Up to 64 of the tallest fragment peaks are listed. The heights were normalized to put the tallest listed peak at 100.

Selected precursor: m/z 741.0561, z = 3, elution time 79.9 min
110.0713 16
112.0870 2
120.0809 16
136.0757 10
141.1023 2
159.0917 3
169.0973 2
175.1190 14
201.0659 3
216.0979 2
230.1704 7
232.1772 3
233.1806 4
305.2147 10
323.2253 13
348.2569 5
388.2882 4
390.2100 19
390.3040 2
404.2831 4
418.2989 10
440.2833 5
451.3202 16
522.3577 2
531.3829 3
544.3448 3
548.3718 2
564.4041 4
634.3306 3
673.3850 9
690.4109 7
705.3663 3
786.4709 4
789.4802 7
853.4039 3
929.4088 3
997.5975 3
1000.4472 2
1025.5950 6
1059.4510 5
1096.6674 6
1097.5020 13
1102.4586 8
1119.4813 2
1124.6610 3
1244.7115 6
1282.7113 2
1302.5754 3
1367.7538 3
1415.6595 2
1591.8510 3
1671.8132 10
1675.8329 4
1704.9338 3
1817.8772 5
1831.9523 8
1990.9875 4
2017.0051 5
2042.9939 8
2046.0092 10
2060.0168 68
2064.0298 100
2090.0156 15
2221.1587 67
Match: unassigned
Neutral mass: 2220.146 Da

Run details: The sample was sourced from Rattus norvegicus. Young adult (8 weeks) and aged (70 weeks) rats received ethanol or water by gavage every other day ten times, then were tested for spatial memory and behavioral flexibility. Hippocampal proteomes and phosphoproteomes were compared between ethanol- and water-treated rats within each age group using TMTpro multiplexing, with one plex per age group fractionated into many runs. Conditions of this sample: material: hippocampus; time: aged (70 weeks old at start); tmt mix: ethanol gavage and water gavage rats; fraction: 8. Cleaved with trypsin. The mass spectrometer used for acquisition was Q Exactive HF.